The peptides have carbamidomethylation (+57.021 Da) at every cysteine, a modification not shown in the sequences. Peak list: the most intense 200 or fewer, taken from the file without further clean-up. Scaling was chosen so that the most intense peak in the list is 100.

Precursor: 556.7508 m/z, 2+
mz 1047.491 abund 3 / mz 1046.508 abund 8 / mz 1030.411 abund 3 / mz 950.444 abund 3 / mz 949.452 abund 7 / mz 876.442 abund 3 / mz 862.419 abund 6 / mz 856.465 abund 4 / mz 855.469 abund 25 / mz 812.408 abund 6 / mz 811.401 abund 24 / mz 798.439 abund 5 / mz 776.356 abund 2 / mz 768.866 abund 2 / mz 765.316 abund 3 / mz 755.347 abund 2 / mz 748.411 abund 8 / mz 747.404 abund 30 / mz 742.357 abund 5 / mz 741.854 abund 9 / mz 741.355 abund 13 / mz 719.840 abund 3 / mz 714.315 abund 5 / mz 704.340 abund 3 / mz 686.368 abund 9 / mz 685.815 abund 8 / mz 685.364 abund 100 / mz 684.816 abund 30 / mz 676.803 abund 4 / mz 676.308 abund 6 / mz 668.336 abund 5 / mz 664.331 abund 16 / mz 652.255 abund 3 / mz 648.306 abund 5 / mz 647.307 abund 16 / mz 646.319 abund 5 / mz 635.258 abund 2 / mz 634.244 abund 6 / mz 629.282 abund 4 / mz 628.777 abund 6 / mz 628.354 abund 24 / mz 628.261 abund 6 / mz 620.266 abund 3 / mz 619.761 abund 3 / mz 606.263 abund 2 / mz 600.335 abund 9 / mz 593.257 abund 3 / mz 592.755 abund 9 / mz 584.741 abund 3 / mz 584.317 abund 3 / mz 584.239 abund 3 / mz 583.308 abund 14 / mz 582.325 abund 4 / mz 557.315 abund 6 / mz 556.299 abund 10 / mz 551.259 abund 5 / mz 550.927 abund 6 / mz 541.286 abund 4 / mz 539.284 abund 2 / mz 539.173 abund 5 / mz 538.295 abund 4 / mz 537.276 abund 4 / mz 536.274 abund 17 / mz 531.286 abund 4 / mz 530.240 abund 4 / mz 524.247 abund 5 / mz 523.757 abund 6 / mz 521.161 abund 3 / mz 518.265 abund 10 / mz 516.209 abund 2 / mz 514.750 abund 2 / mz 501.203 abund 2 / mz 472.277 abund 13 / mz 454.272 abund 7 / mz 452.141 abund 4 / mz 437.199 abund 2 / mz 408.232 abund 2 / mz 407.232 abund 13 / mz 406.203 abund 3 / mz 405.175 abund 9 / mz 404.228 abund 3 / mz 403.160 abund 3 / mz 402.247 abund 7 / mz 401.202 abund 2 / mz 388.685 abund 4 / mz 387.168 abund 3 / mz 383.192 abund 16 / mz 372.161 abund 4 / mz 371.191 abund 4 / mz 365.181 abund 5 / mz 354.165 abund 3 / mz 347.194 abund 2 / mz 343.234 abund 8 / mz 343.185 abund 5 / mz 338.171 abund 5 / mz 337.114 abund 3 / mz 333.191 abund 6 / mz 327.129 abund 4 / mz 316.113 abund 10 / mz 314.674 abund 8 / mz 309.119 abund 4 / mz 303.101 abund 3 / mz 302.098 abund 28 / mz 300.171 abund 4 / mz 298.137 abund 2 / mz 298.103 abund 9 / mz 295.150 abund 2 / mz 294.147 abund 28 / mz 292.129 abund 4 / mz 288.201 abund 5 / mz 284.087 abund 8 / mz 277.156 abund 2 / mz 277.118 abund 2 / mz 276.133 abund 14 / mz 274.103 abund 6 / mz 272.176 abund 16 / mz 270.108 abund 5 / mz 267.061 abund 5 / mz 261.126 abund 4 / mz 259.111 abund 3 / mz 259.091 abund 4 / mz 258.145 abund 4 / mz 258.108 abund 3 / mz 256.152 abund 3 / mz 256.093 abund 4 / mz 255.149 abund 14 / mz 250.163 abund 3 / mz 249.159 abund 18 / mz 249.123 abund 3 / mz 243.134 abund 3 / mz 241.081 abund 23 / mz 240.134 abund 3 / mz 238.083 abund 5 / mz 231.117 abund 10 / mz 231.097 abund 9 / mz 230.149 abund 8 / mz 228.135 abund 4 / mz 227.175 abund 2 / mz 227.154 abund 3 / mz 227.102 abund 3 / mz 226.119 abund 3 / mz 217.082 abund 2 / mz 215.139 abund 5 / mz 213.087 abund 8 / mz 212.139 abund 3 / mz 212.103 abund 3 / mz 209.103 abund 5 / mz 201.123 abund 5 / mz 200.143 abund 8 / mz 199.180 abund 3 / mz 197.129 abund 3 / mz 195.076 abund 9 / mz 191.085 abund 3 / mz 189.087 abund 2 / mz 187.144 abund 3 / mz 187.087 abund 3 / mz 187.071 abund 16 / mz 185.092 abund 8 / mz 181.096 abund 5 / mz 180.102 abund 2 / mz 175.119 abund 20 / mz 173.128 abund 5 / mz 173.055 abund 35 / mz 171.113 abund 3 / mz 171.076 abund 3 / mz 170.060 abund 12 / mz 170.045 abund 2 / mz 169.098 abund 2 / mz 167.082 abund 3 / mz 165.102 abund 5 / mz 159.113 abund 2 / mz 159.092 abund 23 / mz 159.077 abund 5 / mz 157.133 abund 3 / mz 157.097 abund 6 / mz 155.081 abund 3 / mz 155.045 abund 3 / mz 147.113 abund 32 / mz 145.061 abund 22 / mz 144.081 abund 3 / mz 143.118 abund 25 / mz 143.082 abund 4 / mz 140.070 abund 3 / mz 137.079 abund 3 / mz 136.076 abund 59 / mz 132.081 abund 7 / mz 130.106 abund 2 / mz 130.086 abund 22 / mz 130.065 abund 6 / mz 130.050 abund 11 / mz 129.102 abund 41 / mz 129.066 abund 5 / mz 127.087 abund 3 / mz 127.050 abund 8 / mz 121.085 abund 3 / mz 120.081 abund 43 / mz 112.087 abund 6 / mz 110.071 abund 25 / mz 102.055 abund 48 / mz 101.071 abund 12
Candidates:
- DGEFQELM(+15.99)K - high, 99%
Elemental formula: C47H73N11O18S; Calculated monoisotopic mass: 1111.4856 Da; Mass error: +1.3 ppm; Intensity explained: 33%; Bond coverage: 7 of 8; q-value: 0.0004; From protein: Mediator of RNA polymerase II transcription subunit 4 (MED4, Q9NPJ6); Residues: 73-81; Protein's organism: Homo sapiens; Observed mass: 1111.487 Da; Residues whose order the peaks leave open: D1-G2
Fragment ions: imm(E) 102.055, imm(F) 120.081, y_1-H2O 129.102, b_2 173.055, y_1 147.113, y_6-CH4SO 747.404, b_3 302.098, y_2 294.147, y_6 811.401, y_1-NH3 130.086, a_2 145.061, y_4 536.274, y_5 664.331, y_5-NH3 647.307, y_3 407.232, y_4-CH4SO 472.277, imm(Q) 101.071, y_4-H2O 518.265, internal-EFQ 405.175, y_5-CH4SO 600.335, y_6-CH4SO isotope 748.411, b_3-H2O 284.087, y_2-CH4SO 230.149, y_3-CH4SO 343.234, a_3 274.103, y_6 isotope 812.408, y_5-NH3 isotope 648.306, y_5-H2O 646.319, y_4 isotope 537.276, internal-QEL 371.191, y_6++ 406.203, imm(F) isotope 121.085, internal-EFQ-H2O 387.168, b_2-H2O 155.045, y_7-CH4SO 876.442, b_3 isotope 303.101, y_2 isotope 295.150, y_3 isotope 408.232
Probably co-isolated: EEGIGPENLR (2+), giving y_1 175.119, b_2 259.091, y_2 288.201, b_3 316.113, y_3 402.247, y_4 531.286, y_6 685.364, y_8 855.469

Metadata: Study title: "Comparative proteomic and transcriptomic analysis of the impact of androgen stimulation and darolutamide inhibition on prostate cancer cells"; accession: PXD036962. Taxonomy: Homo sapiens. The sample: strain: VCaP; material: prostate cancer cell line. The digesting enzyme was trypsin. Instrument: Q Exactive Plus (fragmentation by HCD).